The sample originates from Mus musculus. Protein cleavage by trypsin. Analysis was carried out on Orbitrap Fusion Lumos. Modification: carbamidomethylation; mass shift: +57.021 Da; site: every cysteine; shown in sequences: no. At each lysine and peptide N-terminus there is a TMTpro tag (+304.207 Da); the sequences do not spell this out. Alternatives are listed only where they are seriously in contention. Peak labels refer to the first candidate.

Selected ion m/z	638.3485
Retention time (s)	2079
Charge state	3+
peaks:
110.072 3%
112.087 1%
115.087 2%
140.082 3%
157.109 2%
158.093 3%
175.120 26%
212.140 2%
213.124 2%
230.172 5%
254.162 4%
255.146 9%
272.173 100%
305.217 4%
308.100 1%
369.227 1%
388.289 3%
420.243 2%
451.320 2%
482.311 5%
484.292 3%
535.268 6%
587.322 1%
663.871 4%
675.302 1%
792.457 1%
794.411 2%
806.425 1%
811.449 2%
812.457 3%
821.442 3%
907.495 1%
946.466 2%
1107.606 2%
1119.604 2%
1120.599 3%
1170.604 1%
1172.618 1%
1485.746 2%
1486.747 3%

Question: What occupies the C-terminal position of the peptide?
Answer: The residue is arginine (R).

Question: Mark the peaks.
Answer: 175.12 = y(1); 272.17 = y(2); 587.32 = y(5); 946.47 = y(8); 420.24 = b(1); 535.27 = b(2); 484.29 = b(3)²⁺; 663.87 = b(6)²⁺; 821.44 = b(9)²⁺; 157.11 = y(1)-H2O; 158.09 = y(1)-NH3; 254.16 = y(2)-H2O; 255.15 = y(2)-NH3; 675.30 = internal PFDLSD; 792.46 = internal DKPF; 112.09 = immonium R-NH3; 305.22 = intact tag

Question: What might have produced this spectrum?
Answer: DDKPFDLSDPR
P(correct): 0.99

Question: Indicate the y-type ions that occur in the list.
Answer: y1, y2, y5 and y8.

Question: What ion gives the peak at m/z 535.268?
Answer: The signal at m/z 535.268 corresponds to b(2), namely the first 2 residues (DD), charge 1+.

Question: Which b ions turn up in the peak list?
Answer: b1, b2, b3, b6 and b9.